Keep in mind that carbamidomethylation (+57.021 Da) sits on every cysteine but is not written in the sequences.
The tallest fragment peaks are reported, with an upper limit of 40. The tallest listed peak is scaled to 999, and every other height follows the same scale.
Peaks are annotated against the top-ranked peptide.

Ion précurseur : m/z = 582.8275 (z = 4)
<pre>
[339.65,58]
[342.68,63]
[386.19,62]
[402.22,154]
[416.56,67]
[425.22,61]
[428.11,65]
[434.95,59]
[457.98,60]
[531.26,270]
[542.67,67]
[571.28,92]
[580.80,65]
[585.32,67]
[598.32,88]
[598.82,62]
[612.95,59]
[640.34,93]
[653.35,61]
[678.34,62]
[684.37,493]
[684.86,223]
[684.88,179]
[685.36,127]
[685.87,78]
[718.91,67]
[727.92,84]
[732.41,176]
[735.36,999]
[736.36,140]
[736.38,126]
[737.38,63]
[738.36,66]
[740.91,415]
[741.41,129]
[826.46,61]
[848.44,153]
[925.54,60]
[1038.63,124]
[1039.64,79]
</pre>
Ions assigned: 402.22 -> y3, 531.26 -> y4, 678.34 -> y5, 339.65 -> y5^2, 735.36 -> y6, 848.44 -> y7, 571.28 -> b5, 598.32 -> b11^2, 684.37 -> b13^2, 740.91 -> b14^2, 826.46 -> b16^2, 640.34 -> b12-NH3^2 or b12-H2O^2, 732.41 -> b14-NH3^2 or b14-H2O^2, 736.36 -> y6+i
Rank 1: EAEIKNGRLALTALLGFEVQR (0.99)
Mods: none
Explained intensity: 59%
Cleavages seen: 8 of 20
Order not shown by the fragments: E1-K5, N6-L11, T12-A13, V19-R21

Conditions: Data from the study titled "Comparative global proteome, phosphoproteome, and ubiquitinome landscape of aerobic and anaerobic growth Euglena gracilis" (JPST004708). In terms of species, the sample is from Euglena gracilis. Sample details: strain: NIES-48; material: cells; treatment: anaerobic (sealed, dark, no shaking, 2 days); medium: nitrogen-free modified Cramer-Myers medium pH 3.5; extract: K-epsilon-GG ubiquitin remnant peptide enrichment; method: timsTOF HT, 60 min gradient, DDA. Digestion enzyme: trypsin. MS2 resolution: low (0.5 m/z tolerance).